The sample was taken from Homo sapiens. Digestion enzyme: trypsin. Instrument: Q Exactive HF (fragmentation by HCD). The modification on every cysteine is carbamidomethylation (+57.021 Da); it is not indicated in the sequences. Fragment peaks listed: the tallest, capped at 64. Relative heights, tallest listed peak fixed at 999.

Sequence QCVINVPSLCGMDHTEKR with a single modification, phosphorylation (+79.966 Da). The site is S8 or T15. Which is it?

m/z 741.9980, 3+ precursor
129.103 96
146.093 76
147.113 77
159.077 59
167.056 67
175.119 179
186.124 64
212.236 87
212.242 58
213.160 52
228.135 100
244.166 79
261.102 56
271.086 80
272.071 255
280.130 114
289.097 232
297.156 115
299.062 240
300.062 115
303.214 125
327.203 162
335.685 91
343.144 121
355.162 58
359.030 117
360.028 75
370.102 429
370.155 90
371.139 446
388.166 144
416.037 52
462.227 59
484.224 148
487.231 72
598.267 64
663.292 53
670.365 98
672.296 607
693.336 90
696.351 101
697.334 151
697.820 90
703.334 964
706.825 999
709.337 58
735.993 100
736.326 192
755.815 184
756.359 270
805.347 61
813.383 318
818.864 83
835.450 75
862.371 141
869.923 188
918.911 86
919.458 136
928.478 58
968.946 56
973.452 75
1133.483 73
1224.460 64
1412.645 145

When tested against y5++ at 335.685, y5+ at 670.365 and y8+ at 973.452, the placement at S8 holds and the placement at T15 does not. Modification site S8, peptide QCVINVPS(ph)LCGMDHTEKR.

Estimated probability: 99%
Peak identities: y1+ at 175.12 | internal VI at 213.16 | internal IN at 228.14 | a2+ at 261.10 | b2-H2O+ at 271.09 | b2-NH3+ at 272.07 | b2+ at 289.10 | y2+ at 303.21 | internal VIN at 327.20 | y5++ at 335.69 | b3-H2O+ at 370.16 | b3-NH3+ at 371.14 | b3+ at 388.17 | b4-NH3+ at 484.22 | y8++ at 487.23 | b5-NH3+ at 598.27 | y5+ at 670.37 | b6-H2O+ at 696.35 | b6-NH3+ at 697.33 | y12-H3PO4++ at 706.83 | p-H3PO4+++ at 709.34 | p-H2O+++ at 735.99 | p-NH3+++ at 736.33 | y12++ at 755.82 | y13-H3PO4++ at 756.36 | y13++ at 805.35 | y14-H3PO4++ at 813.38 | y14++ at 862.37 | y15-H3PO4++ at 869.92 | y15++ at 918.91 | y16-H3PO4++ at 919.46 | y8+ at 973.45 | y9+ at 1133.48 | y12-H3PO4+ at 1412.65